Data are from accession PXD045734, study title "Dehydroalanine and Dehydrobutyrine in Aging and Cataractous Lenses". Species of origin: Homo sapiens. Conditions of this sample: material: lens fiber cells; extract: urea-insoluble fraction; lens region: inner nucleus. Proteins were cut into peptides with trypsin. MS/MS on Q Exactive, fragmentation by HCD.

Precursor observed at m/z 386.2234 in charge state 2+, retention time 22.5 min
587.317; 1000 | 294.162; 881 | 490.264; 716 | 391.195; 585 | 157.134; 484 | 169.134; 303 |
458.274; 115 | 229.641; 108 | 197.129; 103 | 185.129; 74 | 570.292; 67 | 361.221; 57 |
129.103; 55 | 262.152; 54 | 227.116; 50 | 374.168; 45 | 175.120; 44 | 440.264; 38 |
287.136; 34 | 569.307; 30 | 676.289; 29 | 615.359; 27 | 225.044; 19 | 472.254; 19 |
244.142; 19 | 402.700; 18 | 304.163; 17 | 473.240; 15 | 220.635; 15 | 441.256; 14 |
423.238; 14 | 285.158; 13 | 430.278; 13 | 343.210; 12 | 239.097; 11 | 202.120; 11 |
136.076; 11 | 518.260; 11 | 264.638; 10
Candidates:
* AIPVSRE, probability 98%
Calculated monoisotopic mass: 770.4287 Da | Mass error: +4.7 ppm | Source protein: Alpha-crystallin A chain (CRYAA, P02489) | Taxon: Homo sapiens | Specificity: one end was not made by the enzyme
Peak annotations: a2 157.13; internal PV-CO 169.13; b2 185.13; internal PV 197.13; internal SR 244.14; y5-H2O 2+ 285.16; y2-NH3 287.14; y5 2+ 294.16; y2 304.16; internal VSR 343.21; y3-NH3 374.17; y3 391.20; internal PVSR 440.26; y4-H2O 472.25; y4-NH3 473.24; y4 490.26; y5-H2O 569.31; y5-NH3 570.29; y5 587.32